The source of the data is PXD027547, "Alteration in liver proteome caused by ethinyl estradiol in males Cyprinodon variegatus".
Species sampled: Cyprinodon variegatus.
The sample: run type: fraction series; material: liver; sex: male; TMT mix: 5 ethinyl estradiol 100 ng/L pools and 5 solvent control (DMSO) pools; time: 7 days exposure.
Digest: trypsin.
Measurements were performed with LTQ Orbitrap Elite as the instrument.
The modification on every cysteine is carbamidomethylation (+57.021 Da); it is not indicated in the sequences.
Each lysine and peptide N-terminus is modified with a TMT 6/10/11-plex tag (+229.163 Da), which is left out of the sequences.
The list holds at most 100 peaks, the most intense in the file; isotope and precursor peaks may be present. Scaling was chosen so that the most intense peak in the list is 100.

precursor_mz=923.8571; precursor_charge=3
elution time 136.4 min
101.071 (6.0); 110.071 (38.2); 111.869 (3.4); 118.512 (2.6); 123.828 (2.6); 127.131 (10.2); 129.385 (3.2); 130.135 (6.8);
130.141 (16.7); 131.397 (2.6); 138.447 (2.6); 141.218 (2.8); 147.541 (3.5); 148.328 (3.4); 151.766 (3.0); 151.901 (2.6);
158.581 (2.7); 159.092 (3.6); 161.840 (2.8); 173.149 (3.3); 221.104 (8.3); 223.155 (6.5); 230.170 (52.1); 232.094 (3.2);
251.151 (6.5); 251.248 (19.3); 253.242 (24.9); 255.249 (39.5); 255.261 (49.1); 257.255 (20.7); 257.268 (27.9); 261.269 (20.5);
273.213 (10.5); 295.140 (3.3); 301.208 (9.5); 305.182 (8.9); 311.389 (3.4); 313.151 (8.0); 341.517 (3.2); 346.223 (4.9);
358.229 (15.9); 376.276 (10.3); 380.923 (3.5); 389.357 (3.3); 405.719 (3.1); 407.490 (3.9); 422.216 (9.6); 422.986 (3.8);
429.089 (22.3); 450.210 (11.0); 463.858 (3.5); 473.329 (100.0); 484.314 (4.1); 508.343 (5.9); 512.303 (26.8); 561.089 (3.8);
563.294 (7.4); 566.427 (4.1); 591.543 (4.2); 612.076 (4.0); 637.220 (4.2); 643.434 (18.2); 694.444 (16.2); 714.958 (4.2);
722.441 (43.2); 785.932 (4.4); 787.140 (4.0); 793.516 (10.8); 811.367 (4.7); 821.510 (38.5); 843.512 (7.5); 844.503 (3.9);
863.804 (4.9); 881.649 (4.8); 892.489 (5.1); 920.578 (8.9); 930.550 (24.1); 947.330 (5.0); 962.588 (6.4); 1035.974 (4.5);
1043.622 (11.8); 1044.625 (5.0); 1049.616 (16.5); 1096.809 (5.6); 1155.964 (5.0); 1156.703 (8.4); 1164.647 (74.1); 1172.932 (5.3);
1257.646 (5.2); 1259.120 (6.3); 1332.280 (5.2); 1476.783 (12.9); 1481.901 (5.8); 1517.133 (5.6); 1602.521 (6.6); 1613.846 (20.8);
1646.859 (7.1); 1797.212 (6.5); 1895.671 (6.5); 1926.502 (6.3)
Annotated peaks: [(376.276, "y1"), (473.329, "y2"), (643.434, "y4"), (843.512, "y6"), (930.550, "y7"), (1043.622, "y8"), (1156.703, "y9"), (301.208, "b1"), (358.229, "b2"), (512.303, "b4"), (722.441, "b6"), (821.510, "b7"), (920.578, "b8"), (1049.616, "b9"), (1164.647, "b10"), (1476.783, "b13"), (1613.846, "b14"), (273.213, "a1"), (694.444, "a6"), (793.516, "a7"), (223.155, "HL-CO internal"), (251.151, "HL internal"), (295.140, "PSQ-H2O internal"), (313.151, "PSQ internal"), (450.210, "PSQH internal"), (563.294, "PSQHL internal"), (101.071, "imm Q"), (110.071, "imm H"), (230.170, "cleaved tag"), (127.131, "reporter ion"), (130.135, "reporter ion"), (130.141, "reporter ion"), (1044.625, "y8 isotope")]
Top candidate: AGPGPLVVEDPSQHLLSAEGLPK (very strong, 99%)
Formula: C119[13C]8H207N29[15N]2O37 | Measured neutral mass: 2768.549 Da | Order not fixed by the main ion series: P3-G4, P5-L6, P11-Q13, A18-E19, G20-L21